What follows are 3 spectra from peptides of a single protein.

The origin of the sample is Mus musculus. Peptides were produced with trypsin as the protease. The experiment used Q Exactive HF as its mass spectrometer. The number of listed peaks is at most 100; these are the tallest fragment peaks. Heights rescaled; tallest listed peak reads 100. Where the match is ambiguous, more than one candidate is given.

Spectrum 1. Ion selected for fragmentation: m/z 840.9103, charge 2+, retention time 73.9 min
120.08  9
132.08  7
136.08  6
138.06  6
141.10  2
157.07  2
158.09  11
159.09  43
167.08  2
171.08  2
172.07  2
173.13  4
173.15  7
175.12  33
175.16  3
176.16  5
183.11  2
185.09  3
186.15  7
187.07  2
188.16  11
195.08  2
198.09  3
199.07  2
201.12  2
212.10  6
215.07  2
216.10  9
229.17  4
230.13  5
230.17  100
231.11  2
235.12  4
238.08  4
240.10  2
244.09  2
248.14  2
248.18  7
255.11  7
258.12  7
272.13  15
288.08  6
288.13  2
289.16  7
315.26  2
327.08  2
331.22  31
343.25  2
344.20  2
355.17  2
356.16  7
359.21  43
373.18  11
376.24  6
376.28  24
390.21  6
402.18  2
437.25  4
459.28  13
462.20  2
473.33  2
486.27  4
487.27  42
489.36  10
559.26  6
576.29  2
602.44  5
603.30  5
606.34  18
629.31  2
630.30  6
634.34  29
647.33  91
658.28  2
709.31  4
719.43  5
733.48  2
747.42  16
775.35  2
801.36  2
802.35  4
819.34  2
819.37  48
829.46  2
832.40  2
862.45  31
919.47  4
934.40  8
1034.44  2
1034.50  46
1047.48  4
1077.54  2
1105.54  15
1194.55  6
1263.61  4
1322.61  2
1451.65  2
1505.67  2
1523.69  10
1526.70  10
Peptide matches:
1. [TMT6plex]-EQFLDGDAWTNR | 99%
Explained peaks:
230.17 → whole tag
647.33 → y5
819.37 → y7
1034.50 → b7
159.09 → imm. W
359.21 → b1
487.27 → b2
175.12 → y1
862.45 → b5
331.22 → a1
634.34 → b3
606.34 → a3
747.42 → b4
272.13 → y2-NH3
1105.54 → b8
459.28 → a2
373.18 → y3-NH3
158.09 → y1-NH3
216.10 → int TN
120.08 → imm. F
934.40 → y8
258.12 → int AW
289.16 → y2
390.21 → y3
559.26 → y4-NH3
1194.55 → y10
630.30 → y5-NH3
288.08 → int DGD
230.13 → int AW-CO
719.43 → a4
802.35 → y7-NH3
1047.48 → y9
919.47 → b6
198.09 → int TN-H2O
629.31 → y5-H2O
576.29 → y4
244.09 → int GDA
1322.61 → y11
801.36 → y7-H2O
187.07 → int DA
1077.54 → a8
832.40 → p-NH3(2+)
402.18 → int WTN
288.13 → int WT

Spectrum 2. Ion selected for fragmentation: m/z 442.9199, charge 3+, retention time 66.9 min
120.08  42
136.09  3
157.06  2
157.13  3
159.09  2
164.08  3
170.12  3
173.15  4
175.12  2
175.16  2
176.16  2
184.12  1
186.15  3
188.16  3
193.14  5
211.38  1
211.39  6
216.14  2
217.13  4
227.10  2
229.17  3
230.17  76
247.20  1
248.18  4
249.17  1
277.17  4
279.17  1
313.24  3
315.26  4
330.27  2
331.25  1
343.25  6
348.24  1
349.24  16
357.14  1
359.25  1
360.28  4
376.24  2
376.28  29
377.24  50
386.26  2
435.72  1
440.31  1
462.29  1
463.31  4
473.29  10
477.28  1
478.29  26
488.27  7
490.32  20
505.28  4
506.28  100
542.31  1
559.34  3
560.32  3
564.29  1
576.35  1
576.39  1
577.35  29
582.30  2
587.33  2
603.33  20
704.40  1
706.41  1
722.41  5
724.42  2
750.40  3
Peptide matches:
1. [TMT6plex]-FEPFSNK[TMT6plex] | 99%
Explained peaks:
506.28 → b2
230.17 → whole tag
377.24 → b1
120.08 → imm. F
376.28 → y1
577.35 → y3
478.29 → a2
490.32 → y2
603.33 → b3
349.24 → a1
473.29 → y2-NH3
488.27 → b2-H2O
722.41 → a4
750.40 → b4
560.32 → y3-NH3
559.34 → y3-H2O
227.10 → int EP
724.42 → y4
706.41 → y4-H2O
359.25 → y1-NH3

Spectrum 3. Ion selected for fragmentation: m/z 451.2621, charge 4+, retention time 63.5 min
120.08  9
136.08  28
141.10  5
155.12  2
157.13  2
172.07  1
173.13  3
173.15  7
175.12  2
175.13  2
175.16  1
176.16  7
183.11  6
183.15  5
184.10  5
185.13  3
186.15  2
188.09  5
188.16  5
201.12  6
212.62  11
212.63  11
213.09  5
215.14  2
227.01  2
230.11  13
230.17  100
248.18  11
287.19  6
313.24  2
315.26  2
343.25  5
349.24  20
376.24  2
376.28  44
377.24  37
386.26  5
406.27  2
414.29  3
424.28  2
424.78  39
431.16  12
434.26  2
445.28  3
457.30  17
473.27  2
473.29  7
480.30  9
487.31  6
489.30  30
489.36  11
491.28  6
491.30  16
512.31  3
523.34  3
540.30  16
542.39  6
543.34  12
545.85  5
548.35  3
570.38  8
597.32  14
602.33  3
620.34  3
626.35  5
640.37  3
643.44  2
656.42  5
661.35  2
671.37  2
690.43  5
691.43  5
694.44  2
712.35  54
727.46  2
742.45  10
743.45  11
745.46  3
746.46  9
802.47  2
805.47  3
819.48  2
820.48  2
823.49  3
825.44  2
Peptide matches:
1. [TMT6plex]-FYGDLEK[TMT6plex]DK[TMT6plex] | 99%
Explained peaks:
230.17 → whole tag
712.35 → b4
376.28 → y1
424.78 → y3(2+)
377.24 → b1
489.30 → y4(2+)
136.08 → imm. Y
349.24 → a1
491.30 → y2
540.30 → b2
597.32 → b3
120.08 → imm. F
480.30 → y4-H2O(2+)
473.29 → y2-H2O
487.31 → int EK[TMT6plex]
545.85 → y5(2+)
512.31 → a2
602.33 → int EK[TMT6plex]D
825.44 → b5

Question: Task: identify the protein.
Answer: Calreticulin (Calr, P14211).

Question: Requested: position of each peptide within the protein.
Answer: EQFLDGDAWTNR (25-36), FYGDLEKDK (56-64), FEPFSNK (81-87).

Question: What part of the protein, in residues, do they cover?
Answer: 28 of the 416 residues, or 7%.